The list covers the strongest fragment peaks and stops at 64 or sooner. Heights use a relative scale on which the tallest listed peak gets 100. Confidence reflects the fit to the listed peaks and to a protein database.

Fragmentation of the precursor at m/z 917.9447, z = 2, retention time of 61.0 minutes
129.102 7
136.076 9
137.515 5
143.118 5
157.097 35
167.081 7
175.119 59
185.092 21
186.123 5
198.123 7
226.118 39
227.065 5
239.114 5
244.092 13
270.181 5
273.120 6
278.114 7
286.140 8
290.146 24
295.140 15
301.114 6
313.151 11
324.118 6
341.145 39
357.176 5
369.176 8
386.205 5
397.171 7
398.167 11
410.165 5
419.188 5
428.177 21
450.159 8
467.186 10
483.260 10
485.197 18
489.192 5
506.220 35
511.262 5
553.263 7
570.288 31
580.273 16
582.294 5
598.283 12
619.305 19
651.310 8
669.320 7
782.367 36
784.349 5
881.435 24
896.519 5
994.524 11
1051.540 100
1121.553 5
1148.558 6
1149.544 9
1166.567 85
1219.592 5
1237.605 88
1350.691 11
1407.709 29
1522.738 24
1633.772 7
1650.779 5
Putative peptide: SPQDGLAN[+0.9840]GIVYISEDR
Confidence: 99%
Modified residues: deamidation on N8
Formula: C78H123N21O30
Share of listed intensity explained: 89%
Bonds covered: 15 of 16
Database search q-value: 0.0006
Protein's organism: Escherichia coli
Measured neutral mass: 1833.875 Da
Residues the ladder does not order: S1-P2
Assigned peaks: 136.076 Y immonium, 157.097 a(2), 167.081 b(2)-18, 175.119 y(1), 185.092 b(2), 198.123 internal-PQ-28, 226.118 internal-PQ, 244.092 internal-QD, 270.181 internal-GIV, 273.120 y(2)-17, 286.140 internal-DGL, 290.146 y(2), 295.140 b(3)-18, 301.114 internal-QDG, 313.151 b(3), 341.145 internal-PQD, 357.176 internal-DGLA, 398.167 internal-PQDG, 410.165 b(4)-18, 419.188 y(3), 428.177 b(4), 467.186 b(5)-18, 485.197 b(5), 489.192 y(4)-17, 506.220 y(4), 570.288 a(6), 580.273 b(6)-18, 598.283 b(6), 619.305 y(5), 651.310 b(7)-18, 669.320 b(7), 782.367 y(6), 784.349 b(8), 881.435 y(7), 994.524 y(8), 1051.540 y(9), 1148.558 y(10)-18, 1149.544 y(10)-17, 1166.567 y(10), 1219.592 y(11)-18, 1237.605 y(11), 1350.691 y(12), 1407.709 y(13), 1522.738 y(14), 1633.772 y(15)-17

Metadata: The sample is from Escherichia coli. Proteolytic enzyme: trypsin. Setup: Q Exactive, HCD.